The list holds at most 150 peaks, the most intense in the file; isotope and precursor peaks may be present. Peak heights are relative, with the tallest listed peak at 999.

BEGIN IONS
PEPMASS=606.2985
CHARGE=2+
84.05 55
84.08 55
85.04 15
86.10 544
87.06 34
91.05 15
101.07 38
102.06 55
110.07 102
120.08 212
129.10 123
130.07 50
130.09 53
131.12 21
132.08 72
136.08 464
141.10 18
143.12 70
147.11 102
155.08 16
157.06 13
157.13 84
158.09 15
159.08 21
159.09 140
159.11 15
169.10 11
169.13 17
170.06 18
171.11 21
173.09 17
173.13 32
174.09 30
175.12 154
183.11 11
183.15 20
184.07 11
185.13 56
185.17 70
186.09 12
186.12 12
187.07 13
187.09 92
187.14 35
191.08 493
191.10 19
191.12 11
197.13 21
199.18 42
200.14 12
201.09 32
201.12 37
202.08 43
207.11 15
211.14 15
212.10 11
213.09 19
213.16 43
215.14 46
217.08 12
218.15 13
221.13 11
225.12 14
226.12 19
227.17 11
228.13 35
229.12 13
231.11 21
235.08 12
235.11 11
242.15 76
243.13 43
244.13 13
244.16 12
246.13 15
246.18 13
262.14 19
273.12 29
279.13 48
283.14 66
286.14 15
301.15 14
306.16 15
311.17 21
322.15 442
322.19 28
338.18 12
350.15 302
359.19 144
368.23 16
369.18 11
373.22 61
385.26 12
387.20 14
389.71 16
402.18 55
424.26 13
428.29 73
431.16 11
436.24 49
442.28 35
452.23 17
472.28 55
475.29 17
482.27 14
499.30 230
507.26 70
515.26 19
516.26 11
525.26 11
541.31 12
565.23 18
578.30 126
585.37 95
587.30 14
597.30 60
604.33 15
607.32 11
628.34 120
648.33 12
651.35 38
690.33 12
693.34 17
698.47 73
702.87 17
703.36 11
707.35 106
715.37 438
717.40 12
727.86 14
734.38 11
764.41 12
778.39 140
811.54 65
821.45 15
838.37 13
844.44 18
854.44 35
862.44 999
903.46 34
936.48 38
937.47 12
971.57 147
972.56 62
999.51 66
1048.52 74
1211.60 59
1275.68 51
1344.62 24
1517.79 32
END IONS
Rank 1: YWFSEGGPLR
Probability: 0.99
Modifications: none
Error: +4.4 ppm
Protein: Glycosyl transferase family 1 domain-containing protein (SMACR_05699, A0A8S8ZNX9)
Taxon: Sordaria macrospora
Neutral mass: 1210.582 Da
Fragment ions:
ion	m/z
imm(E-H2O)	84.05
imm(L/I)	86.10
imm(E)	102.06
imm(F)	120.08
imm(Y)	136.08
int(GP)	155.08
y1-NH3	158.09
int(EG-CO)	159.08
imm(W)	159.09
y1	175.12
int(PL-CO)	183.15
int(EG)	187.07
int(FS-CO)	207.11
int(PL)	211.14
int(GGP)	212.10
int(SE)	217.08
int(FS)	235.11
y6-NH3²⁺	306.16
a2	322.15
b2	350.15
y3-NH3	368.23
y3	385.26
y4	442.28
y5	499.30
y9-NH3²⁺	516.26
parent-H2O²⁺	597.30
y6	628.34
y7	715.37
y8-H2O	844.44
y8	862.44
y9	1048.52

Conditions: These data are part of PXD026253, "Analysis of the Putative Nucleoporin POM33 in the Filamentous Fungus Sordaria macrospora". Organism(s): Sordaria macrospora. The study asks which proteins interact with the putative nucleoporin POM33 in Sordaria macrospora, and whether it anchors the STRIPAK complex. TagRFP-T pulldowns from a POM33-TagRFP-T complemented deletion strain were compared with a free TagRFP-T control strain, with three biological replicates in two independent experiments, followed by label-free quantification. The sample: material: mycelium; medium: biomalt maize medium (BMM), liquid; time: 3 days growth; extract: anti-TagRFP-T pulldown, in-gel tryptic digest. Enzymatic digestion was performed using trypsin. Data were collected on Q Exactive HF. Charge deconvolution was applied to those fragments whose charge was readable.